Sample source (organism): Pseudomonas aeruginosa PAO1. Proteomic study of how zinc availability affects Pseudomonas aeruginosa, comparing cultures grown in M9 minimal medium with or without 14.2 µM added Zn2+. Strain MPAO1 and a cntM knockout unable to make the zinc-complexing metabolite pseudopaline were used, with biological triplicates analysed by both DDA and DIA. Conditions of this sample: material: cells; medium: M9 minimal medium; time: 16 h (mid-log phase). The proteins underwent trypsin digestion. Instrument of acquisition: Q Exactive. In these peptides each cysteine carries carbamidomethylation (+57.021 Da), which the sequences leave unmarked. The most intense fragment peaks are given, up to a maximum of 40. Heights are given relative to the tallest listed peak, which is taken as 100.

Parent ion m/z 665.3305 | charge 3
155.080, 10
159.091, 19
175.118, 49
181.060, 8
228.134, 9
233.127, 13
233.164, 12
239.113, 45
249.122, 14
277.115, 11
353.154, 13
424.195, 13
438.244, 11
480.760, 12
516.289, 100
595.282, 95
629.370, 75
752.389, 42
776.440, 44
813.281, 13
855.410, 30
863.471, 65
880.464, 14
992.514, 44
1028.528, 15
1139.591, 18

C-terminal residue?
R, arginine.

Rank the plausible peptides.
THNLEPYFESFINNLR (prob. 99%)

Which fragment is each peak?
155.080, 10 ?
159.091, 19 ?
175.118, 49 y1
181.060, 8 ?
228.134, 9 internal-NL
233.127, 13 ?
233.164, 12 ?
239.113, 45 b2
249.122, 14 internal-FE-28
277.115, 11 internal-FE
353.154, 13 b3
424.195, 13 ?
438.244, 11 ?
480.760, 12 ?
516.289, 100 y4
595.282, 95 b5
629.370, 75 y5
752.389, 42 ?
776.440, 44 y6
813.281, 13 ?
855.410, 30 ?
863.471, 65 y7
880.464, 14 ?
992.514, 44 y8
1028.528, 15 ?
1139.591, 18 y9